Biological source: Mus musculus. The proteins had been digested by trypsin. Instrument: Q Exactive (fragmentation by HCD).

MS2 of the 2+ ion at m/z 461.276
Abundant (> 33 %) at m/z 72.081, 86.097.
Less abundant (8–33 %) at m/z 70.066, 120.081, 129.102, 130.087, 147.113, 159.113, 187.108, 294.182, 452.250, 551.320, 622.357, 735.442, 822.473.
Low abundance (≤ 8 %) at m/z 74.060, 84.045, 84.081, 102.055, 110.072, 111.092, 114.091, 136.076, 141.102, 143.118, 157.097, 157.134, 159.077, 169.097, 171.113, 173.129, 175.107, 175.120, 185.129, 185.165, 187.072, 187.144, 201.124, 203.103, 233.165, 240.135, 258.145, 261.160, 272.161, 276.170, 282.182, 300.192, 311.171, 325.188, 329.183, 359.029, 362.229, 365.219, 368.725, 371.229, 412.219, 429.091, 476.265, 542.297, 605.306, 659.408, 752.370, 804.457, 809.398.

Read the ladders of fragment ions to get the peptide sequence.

The precursor ion (m/z 461.276, charge 2+) has a neutral mass of 920.537 Da.

y fragments, read from the C-terminus, starting with one water and one proton (19.018):
y1 147.113: +128.095 = K
y2 294.182: +147.069 = F
y3 365.219: +71.037 = A
y4 452.250: +87.031 = S
y5 551.320: +99.070 = V
y6 622.357: +71.037 = A
y7 735.442: +113.085 = L/I
y8 822.473: +87.031 = S
Step from the last y ion to MH+: 99.07 = V

Stepping through the b ions from the N-terminus, beginning from a proton (1.007):
b2 187.108: +186.101 = a gap (could be S + V, in either order)
b3 300.192: +113.084 = L/I
b4 371.229: +71.037 = A

Result: VSLAVSAFK, 920.533 Da (calculated). The ladders do not distinguish L from I.

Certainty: high, 99%
Peak labels: {"imm(V)": 72.081, "imm(K-NH3)": 84.081, "imm(L/I)": 86.097, "imm(F)": 120.081, "y1-H2O": 129.102, "y1-NH3": 130.087, "AV-CO internal": 143.118, "y1": 147.113, "LA-CO internal": 157.134, "SA internal": 159.077, "a2": 159.113, "b2-H2O": 169.097, "AV internal": 171.113, "SL-CO internal": 173.129, "LA internal": 185.129, "b2": 187.108, "SL internal": 201.124, "AVS-H2O internal": 240.135, "AVS internal": 258.145, "SLA internal": 272.161, "y2-H2O": 276.170, "b3-H2O": 282.182, "y2": 294.182, "b3": 300.192, "AVSA internal": 329.183, "y3": 365.219, "b4": 371.229, "y4": 452.250, "y5": 551.320, "y6": 622.357, "y7": 735.442, "y8-H2O": 804.457, "y8": 822.473}